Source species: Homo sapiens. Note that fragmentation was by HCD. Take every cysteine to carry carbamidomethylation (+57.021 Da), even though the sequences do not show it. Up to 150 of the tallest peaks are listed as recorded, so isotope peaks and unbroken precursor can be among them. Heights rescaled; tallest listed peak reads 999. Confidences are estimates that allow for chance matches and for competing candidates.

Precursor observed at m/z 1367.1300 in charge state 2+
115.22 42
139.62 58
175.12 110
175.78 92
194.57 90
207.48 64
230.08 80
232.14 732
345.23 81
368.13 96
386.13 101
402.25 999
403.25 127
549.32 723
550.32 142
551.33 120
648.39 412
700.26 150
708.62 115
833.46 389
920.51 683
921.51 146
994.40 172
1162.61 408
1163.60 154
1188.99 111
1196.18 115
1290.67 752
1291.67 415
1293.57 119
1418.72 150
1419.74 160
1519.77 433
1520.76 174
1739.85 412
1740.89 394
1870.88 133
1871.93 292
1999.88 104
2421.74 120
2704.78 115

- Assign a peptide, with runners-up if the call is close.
  1. DNSSMSLQMGYTQGANQSGQVFGLGR	99%

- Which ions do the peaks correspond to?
  175.12 is y1+ | 232.14 is y2+ | 345.23 is y3+ | 402.25 is y4+ | 549.32 is y5+ | 648.39 is y6+ | 833.46 is y8+ | 920.51 is y9+ | 1162.61 is y11+ | 1290.67 is y13+ | 1418.72 is y14+ | 1519.77 is y15+ | 1739.85 is y17+ | 1870.88 is y18+ | 230.08 is b2+ | 994.40 is b9+ | 386.13 is b4-H2O+ | 403.25 is y4+ 13C | 550.32 is y5+ 13C | 921.51 is y9+ 13C | 1163.60 is y11+ 13C | 1291.67 is y13+ 13C | 1520.76 is y15+ 13C

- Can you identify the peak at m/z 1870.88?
  m/z: 1870.88 | Ion: y18+ | Description: the last 18 residues (MGYTQGANQSGQVFGLGR), charge 1+

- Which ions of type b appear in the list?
  b2 and b9.